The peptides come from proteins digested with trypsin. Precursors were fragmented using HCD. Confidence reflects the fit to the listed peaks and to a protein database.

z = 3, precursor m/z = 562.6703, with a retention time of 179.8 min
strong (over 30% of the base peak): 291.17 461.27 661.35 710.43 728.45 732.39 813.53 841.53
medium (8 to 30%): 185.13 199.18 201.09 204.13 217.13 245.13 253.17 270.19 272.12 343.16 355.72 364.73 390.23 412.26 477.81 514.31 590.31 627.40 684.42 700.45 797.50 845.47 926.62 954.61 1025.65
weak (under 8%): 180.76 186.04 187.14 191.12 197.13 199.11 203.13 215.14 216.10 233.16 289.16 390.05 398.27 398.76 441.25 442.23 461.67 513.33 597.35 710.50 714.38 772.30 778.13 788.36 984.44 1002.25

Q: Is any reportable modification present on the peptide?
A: No, nothing to report.

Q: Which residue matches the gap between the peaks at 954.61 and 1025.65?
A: The match is alanine (A): gap 71.04, residue mass 71.04.

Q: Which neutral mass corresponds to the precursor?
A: Computed: 1684.989 Da. Method: (m/z − 1.00728) × 3.

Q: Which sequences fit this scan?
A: IRPFLTLLAAEAVSGK, confident

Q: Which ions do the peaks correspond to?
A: int LA = 185.13, int LT-CO = 187.14, int LT-H2O = 197.13, int AE = 201.09, y2 = 204.13, int LT = 215.14, int PF-CO = 217.13, int PF = 245.13, b2-NH3 = 253.17, b2 = 270.19, int AAE = 272.12, y3 = 291.17, int AAEA = 343.16, b6-H2O++ = 355.72, b6++ = 364.73, y4 = 390.23, b7-H2O++ = 412.26, y5 = 461.27, b8++ = 477.81, b9++ = 513.33, b4 = 514.31, y6 = 590.31, b5 = 627.40, y7 = 661.35, a6 = 700.45, b6-H2O = 710.43, y8-H2O = 714.38, b6 = 728.45, y8 = 732.39, a7 = 813.53, b7 = 841.53, y9 = 845.47, a8 = 926.62, b8 = 954.61, b9 = 1025.65

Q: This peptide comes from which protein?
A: Isoprenyl synthetase (CT0256, Q8KFR6), residues 52 to 67.

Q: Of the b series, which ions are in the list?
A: b2, b4, b5, b6, b7, b8 and b9.